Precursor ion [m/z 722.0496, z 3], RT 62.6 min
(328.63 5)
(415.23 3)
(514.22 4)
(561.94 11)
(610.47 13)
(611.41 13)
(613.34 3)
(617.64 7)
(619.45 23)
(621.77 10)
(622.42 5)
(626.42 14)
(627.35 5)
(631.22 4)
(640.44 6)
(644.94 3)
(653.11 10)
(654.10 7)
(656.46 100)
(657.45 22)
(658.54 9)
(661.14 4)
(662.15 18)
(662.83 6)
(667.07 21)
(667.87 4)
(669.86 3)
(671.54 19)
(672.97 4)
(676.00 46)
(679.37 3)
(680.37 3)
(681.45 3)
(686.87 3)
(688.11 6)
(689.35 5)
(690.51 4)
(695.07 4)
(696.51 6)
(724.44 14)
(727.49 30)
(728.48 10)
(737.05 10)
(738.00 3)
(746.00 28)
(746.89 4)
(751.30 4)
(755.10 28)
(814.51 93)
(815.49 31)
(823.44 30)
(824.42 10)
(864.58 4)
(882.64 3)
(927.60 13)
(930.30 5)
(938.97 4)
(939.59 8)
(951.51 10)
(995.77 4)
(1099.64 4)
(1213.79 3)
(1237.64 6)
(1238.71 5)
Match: DHSSLALVQNGDISAPSAILR - high
Cleavages seen: 13 of 20
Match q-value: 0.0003
Source protein: Ankyrin repeat domain-containing protein 40 (Ankrd40, Q5SUE8)
Location: 174-194
Species: Mus musculus
Neutral mass: 2163.127 Da
Residues whose order the peaks leave open: D1-A6, P16-A18
What each peak is: b11 2+ = 561.94 | b12-H2O 2+ = 610.47 | b6 = 611.41 | b12 2+ = 619.45 | y6 = 656.46 | y6 isotope = 657.45 | b13-H2O 2+ = 667.07 | y13 2+ = 671.54 | b13 2+ = 676.00 | b7 = 724.44 | y7 = 727.49 | y7 isotope = 728.48 | b15-H2O 2+ = 746.00 | b15 2+ = 755.10 | y8 = 814.51 | y8 isotope = 815.49 | b8 = 823.44 | b8 isotope = 824.42 | b18 2+ = 882.64 | y9 = 927.60 | b19 2+ = 938.97 | b9 = 951.51 | b20 2+ = 995.77 | y11 = 1099.64 | y12 = 1213.79 | b12 = 1237.64 | b12 isotope = 1238.71

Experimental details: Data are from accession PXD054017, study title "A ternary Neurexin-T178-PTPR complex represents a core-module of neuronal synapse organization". Species in the dataset: Mus musculus and Rattus norvegicus. Sample conditions: material: brain membrane fraction; treatment: affinity purification with anti-TAFA2; method: Orbitrap Elite, CID top10. The enzyme used for digestion was trypsin. Peptides were fragmented with CID. Fragment tolerance: 0.5 m/z.